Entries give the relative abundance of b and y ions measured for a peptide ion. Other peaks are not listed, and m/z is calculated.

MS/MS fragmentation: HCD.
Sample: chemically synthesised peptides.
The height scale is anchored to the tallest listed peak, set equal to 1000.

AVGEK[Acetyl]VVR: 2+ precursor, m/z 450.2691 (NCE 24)
171.11=230 "b2+",
175.12=40 "y1+",
228.13=20 "b3+",
272.18=20 "y4++",
274.19=40 "y2+",
357.18=40 "b4+",
365.22=220 "y6++",
373.26=50 "y3+",
414.75=120 "y7++",
527.28=10 "b5+",
543.36=110 "y4+",
626.35=10 "b6+",
672.40=40 "y5+",
729.43=1000 "y6+",
828.49=10 "y7+"

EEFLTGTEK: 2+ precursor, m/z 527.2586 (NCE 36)
147.11=120 "y1+",
259.09=220 "b2+",
276.16=140 "y2+",
377.20=120 "y3+",
406.16=30 "b3+",
434.22=420 "y4+",
535.27=1000 "y5+",
648.36=400 "y6+",
795.42=300 "y7+",
924.47=20 "y8+"

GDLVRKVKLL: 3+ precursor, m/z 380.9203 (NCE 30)
132.10=170 "y1+",
173.06=210 "b2+",
245.19=180 "y2+",
286.14=60 "b3+",
373.28=80 "y3+",
378.78=150 "y6++",
384.74=20 "b7++",
428.31=1000 "y7++",
448.79=100 "b8++",
472.35=30 "y4+",
484.85=880 "y8++",
505.33=80 "b9++",
541.31=20 "b5+",
542.37=210 "y9++",
600.44=30 "y5+",
669.40=30 "b6+",
768.47=40 "b7+",
855.61=20 "y7+"